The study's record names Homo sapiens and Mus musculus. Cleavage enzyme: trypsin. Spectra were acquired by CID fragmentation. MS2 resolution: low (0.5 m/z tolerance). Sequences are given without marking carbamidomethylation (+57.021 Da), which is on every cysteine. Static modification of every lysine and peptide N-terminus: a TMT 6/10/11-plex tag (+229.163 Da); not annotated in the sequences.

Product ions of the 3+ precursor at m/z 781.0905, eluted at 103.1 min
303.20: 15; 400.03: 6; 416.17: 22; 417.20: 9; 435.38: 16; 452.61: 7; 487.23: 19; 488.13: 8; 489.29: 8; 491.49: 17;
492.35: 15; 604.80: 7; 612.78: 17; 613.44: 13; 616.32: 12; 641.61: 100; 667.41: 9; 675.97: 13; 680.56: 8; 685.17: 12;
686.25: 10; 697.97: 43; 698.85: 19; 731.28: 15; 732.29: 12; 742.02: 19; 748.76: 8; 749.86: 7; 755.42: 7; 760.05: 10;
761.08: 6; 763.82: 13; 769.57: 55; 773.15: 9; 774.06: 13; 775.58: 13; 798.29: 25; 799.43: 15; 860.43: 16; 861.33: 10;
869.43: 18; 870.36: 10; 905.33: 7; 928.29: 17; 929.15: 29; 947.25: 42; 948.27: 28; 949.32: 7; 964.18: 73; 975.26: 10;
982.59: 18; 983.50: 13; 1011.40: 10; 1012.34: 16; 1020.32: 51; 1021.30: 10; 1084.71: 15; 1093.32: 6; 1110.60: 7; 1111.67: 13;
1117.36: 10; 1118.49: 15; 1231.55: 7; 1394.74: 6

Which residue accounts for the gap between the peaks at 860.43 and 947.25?
The residue matching the gap of 86.82 is serine (S), residue mass 87.03.

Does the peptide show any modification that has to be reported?
No modification to report.

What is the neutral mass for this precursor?
Take the m/z, subtract 1.00728, multiply what remains by 3, and you get 2340.250 Da.

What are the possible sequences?
TASPVIALQNGLSEDEALQR
How sure: 0.99
Next best: nothing close

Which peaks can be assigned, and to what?
303.20 -> y2 or a1; 416.17 -> y3; 487.23 -> y4; 488.13 -> y4 13C; 612.78 -> b10^2+; 616.32 -> y5 or y11^2+; 641.61 -> b11^2+; 667.41 -> b5-H2O; 680.56 -> y12^2+; 685.17 -> b5; 697.97 -> b12^2+; 731.28 -> y6; 798.29 -> b6; 799.43 -> b6 13C; 860.43 -> y7; 861.33 -> y7 13C; 869.43 -> b7; 870.36 -> b7 13C; 928.29 -> b16^2+; 947.25 -> y8; 948.27 -> y8 13C; 982.59 -> b8; 983.50 -> b8 13C; 1020.32 -> b18^2+; 1110.60 -> b9; 1117.36 -> y10; 1231.55 -> y11; 1394.74 -> b12

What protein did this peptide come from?
AN1-type zinc finger protein 2B (Zfand2b, Q91X58, Mus musculus), residues 185 to 204.